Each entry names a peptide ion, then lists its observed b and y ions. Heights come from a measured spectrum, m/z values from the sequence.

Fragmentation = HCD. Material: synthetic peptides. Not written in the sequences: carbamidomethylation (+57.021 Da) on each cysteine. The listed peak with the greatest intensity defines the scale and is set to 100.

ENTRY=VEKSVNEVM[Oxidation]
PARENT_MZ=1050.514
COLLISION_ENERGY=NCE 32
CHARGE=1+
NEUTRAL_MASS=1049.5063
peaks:
166.0532, 28 "y1"; 229.1183, 18 "b2"
265.1216, 49 "y2"; 357.2133, 32 "b3"
394.1642, 8 "y3"; 444.2453, 65 "b4"
508.2072, 35 "y4"; 543.3137, 55 "b5"
607.2756, 16 "y5"; 657.3566, 100 "b6"
694.3076, 11 "y6"; 786.3992, 86 "b7"
822.4026, 49 "y7"; 885.4677, 77 "b8"

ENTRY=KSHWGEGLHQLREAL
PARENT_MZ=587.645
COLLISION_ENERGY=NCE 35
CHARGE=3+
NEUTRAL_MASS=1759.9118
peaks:
132.1019, 26 "y1"; 203.1390, 3 "y2"
216.1343, 11 "b2"; 353.1932, 14 "b3"
433.7458, 69 "y7^2"; 488.2827, 30 "y4"
490.2878, 4 "y8^2"; 516.7542, 11 "b9^2"
518.7985, 14 "y9^2"; 539.2725, 8 "b4"
580.7834, 8 "b10^2"; 601.3668, 63 "y5"
611.8306, 45 "y11^2"; 704.8702, 68 "y12^2"
715.3760, 5 "b12^2"; 729.4254, 100 "y6"
773.3997, 30 "y13^2"; 782.3580, 8 "b7"
816.9157, 37 "y14^2"; 866.4843, 45 "y7"
895.4421, 20 "b8"; 1032.5010, 6 "b9"
1036.5898, 13 "y9"; 1165.6324, 7 "y10"
1222.6538, 23 "y11"; 1408.7332, 8 "y12"

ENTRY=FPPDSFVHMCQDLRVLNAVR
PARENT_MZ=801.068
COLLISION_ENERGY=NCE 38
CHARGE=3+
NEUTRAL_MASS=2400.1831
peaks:
175.1190, 61 "y1"; 245.1284, 19 "b2"
459.2674, 5 "y4"; 470.8062, 71 "y8^2"
544.2402, 5 "b5"; 572.3515, 13 "y5"
671.4199, 16 "y6"; 737.8845, 30 "y12^2"
806.4139, 62 "y13^2"; 855.9482, 32 "y14^2"
929.4824, 7 "y15^2"; 940.6050, 24 "y8"
972.9984, 62 "y16^2"; 1030.5118, 29 "y17^2"
1079.0382, 100 "y18^2"

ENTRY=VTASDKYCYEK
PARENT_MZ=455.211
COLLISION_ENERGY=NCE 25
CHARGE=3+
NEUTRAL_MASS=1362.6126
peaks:
147.1128, 5 "y1"; 201.1234, 15 "b2"
272.1605, 1 "b3"; 276.1554, 2 "y2"
359.1925, 1 "b4"; 381.6600, 1 "y5^2"
439.2187, 2 "y3"; 445.7075, 4 "y6^2"
474.2195, 1 "b5"; 503.2209, 5 "y7^2"
546.7369, 26 "y8^2"; 582.2555, 100 "y9^2"
599.2494, 4 "y4"; 609.2608, 1 "b10^2"
632.7794, 90 "y10^2"; 762.3127, 7 "y5"
890.4077, 2 "y6"; 1005.4346, 2 "y7"
1092.4667, 4 "y8"; 1163.5038, 1 "y9"

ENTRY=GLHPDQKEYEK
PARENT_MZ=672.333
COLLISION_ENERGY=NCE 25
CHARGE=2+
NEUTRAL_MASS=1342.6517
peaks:
147.1128, 9 "y1"; 276.1554, 5 "y2"
308.1717, 91 "b3"; 439.2187, 8 "y3"
520.2514, 9 "b5"; 587.2804, 57 "y9^2"
599.2804, 9 "b10^2"; 824.4149, 8 "y6"
1036.4945, 100 "y8"; 1068.5109, 9 "b9"
1197.5535, 8 "b10"

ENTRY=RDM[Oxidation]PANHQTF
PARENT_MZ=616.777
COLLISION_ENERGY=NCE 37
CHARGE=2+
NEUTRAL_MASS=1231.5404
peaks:
166.0863, 32 "y1"; 267.1339, 13 "y2"
272.1353, 20 "b2"; 359.1694, 9 "y6^2"
419.1707, 14 "b3"; 419.6849, 68 "b7^2"
483.7141, 45 "b8^2"; 532.2514, 5 "y4"
534.2380, 10 "b9^2"; 587.2606, 20 "b5"
701.3035, 100 "b6"; 838.3624, 55 "b7"

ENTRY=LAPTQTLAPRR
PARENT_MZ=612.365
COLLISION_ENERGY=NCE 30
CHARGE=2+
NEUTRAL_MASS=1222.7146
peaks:
175.1190, 11 "y1"; 185.1284, 4 "b2"
421.2538, 1 "y7^2"; 428.2728, 5 "y3"
471.7776, 2 "y8^2"; 499.3099, 4 "y4"
520.3040, 100 "y9^2"; 555.8226, 16 "y10^2"
713.4417, 4 "y6"; 796.4564, 1 "b8"
841.5002, 1 "y7"; 942.5479, 3 "y8"
1039.6007, 4 "y9"; 1049.6102, 4 "b10"